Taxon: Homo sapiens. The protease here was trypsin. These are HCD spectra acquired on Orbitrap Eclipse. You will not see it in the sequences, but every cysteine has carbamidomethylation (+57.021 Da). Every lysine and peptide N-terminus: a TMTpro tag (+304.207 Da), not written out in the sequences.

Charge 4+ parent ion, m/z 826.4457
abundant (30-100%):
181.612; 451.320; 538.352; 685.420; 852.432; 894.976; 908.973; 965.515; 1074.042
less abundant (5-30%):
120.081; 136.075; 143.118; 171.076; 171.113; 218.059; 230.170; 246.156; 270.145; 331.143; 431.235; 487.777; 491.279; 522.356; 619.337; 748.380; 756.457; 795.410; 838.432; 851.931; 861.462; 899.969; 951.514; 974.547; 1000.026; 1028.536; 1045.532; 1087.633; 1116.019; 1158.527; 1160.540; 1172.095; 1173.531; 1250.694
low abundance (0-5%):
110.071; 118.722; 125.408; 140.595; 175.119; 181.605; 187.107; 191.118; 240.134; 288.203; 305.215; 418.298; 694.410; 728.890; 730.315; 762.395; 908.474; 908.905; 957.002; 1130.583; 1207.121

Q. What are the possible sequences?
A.
#1 ADQELLLYSHDNIICGITSVAFSK (0.99)

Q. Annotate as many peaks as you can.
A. {"451.320": "y1", "538.352": "y2", "685.420": "y3", "756.457": "y4", "491.279": "b2", "619.337": "b3", "748.380": "b4", "861.462": "b5", "974.547": "b6", "1087.633": "b7", "1250.694": "b8", "795.410": "b11^2", "852.432": "b12^2", "908.973": "b13^2", "965.515": "b14^2", "1045.532": "b15^2", "1074.042": "b16^2", "1130.583": "b17^2", "728.890": "b10-H2O^2", "899.969": "b13-H2O^2", "957.002": "b14-NH3^2", "1172.095": "b18-H2O^2", "143.118": "internal GI-CO", "171.113": "internal GI", "187.107": "internal SV", "218.059": "internal CG", "331.143": "internal ICG", "110.071": "imm(H)", "120.081": "imm(F)", "136.075": "imm(Y)", "305.215": "intact tag"}

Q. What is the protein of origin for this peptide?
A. Guanine nucleotide-binding protein subunit beta-4 (GNB4, Q9HAV0), residues 257 to 280.

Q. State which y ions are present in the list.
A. y1, y2, y3 and y4.

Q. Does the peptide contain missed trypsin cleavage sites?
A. No.